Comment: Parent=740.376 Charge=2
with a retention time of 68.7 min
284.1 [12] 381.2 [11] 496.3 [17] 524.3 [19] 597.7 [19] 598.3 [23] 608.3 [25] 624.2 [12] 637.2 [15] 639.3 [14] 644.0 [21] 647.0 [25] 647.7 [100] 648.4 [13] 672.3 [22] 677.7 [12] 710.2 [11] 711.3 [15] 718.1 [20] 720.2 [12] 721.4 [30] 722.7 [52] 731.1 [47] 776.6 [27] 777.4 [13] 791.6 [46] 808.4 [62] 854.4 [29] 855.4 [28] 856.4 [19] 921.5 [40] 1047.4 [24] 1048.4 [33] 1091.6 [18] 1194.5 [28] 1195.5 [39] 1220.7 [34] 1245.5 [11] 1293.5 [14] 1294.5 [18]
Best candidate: MQEGLLSLMQMAK
Confidence in the match: 0.99
Alternatives: nothing close
Mods: none; Elemental formula: C62H110N16O19S3; Intensity explained: 31%; Precursor neutral mass: 1478.737 Da
Fragment matches:
608.3	y(5)
672.3	b(6)
721.4	y(6)
731.1	precursor-H2O²⁺
808.4	y(7)
854.4	b(8)-H2O
921.5	y(8)
1091.6	y(10)
1220.7	y(11)
1245.5	b(11)-NH3

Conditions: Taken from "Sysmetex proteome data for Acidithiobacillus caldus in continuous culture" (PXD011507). The origin of the sample is Acidithiobacillus caldus. Acetone-precipitated proteins dissolved in urea/thiourea, reduced with DTT, alkylated with iodoacetamide, digested with LysC then trypsin, desalted on STAGE tips; nano-LC with a 180 min gradient, Orbitrap MS/MS, positive mode, data-dependent acquisition. Experimental condition: strain: DSM 8584; genome: GCF_000175575.2; setting: axenic continuous culture, 38 °C; medium: Mackintosh basal salt medium with 5 mM potassium tetrathionate, pH 2.0. Cleavage enzyme: trypsin. For these measurements the instrument was LTQ Orbitrap Elite and fragmentation was done by CID. The fragment scans are low resolution (about ±0.5 m/z).